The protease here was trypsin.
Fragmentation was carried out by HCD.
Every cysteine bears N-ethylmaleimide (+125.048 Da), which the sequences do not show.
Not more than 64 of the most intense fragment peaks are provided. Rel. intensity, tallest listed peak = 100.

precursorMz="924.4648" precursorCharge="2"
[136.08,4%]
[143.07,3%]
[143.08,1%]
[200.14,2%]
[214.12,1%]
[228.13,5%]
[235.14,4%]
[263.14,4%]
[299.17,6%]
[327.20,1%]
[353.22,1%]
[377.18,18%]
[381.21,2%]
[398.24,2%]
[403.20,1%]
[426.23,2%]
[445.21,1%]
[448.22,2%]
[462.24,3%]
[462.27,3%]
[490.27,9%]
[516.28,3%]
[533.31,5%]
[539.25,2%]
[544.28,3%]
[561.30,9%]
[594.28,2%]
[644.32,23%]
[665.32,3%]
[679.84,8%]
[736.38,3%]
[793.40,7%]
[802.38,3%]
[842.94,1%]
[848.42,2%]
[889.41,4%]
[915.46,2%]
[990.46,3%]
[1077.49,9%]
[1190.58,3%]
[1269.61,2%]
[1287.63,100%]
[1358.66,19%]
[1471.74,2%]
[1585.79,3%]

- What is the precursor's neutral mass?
  1846.915 Da, the result of (m/z minus 1.00728) times 2.

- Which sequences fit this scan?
  YVNLAPISTSHATSSGSR [0.99]

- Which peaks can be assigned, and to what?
  594.28: y_6
665.32: y_7
802.38: y_8
889.41: y_9
445.21: y_9^2+
990.46: y_10
1077.49: y_11
539.25: y_11^2+
1190.58: y_12
1287.63: y_13
644.32: y_13^2+
1358.66: y_14
679.84: y_14^2+
1471.74: y_15
736.38: y_15^2+
1585.79: y_16
793.40: y_16^2+
842.94: y_17^2+
263.14: b_2
377.18: b_3
490.27: b_4
561.30: b_5
1269.61: y_13-18
544.28: b_5-17
235.14: a_2
462.27: a_4
533.31: a_5
915.46: parent-18^2+
200.14: NL-28 internal
214.12: VN internal
228.13: NL internal
299.17: NLA internal
327.20: VNL internal
398.24: VNLA internal
136.08: Imm-Y